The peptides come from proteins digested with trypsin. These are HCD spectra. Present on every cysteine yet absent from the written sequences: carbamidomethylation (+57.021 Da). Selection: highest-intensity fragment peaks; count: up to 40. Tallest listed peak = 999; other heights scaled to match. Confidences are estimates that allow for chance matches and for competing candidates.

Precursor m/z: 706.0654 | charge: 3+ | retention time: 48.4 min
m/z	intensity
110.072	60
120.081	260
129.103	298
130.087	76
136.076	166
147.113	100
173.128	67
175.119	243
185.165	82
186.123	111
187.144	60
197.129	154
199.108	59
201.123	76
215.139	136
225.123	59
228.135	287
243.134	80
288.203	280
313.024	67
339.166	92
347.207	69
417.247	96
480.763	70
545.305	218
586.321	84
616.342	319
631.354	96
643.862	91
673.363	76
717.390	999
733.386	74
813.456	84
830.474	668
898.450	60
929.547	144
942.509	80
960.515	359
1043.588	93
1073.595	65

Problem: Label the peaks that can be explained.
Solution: y1 = 175.119 | y2 = 288.203 | y3 = 417.247 | y4 = 545.305 | y5 = 616.342 | y6 = 717.390 | y7 = 830.474 | y8 = 929.547 | y9 = 1043.588 | b3 = 228.135 | b6 = 631.354 | b9 = 960.515 | b9++ = 480.763 | b10 = 1073.595 | b12++ = 643.862 | b8-H2O = 813.456 | b9-H2O = 942.509 | int. SI-CO = 173.128 | int. IT-CO = 187.144 | int. IT-H2O = 197.129 | int. SI = 201.123 | int. IT = 215.139 | int. IE-H2O = 225.123 | int. IE = 243.134 | imm(F) = 120.081

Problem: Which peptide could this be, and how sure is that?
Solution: GGLFKQSIEINVITAQELR
Confidence: high, 99%

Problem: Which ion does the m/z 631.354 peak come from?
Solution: The peak at m/z 631.354 belongs to b6, i.e. the first 6 residues (GGLFKQ), charge 1+.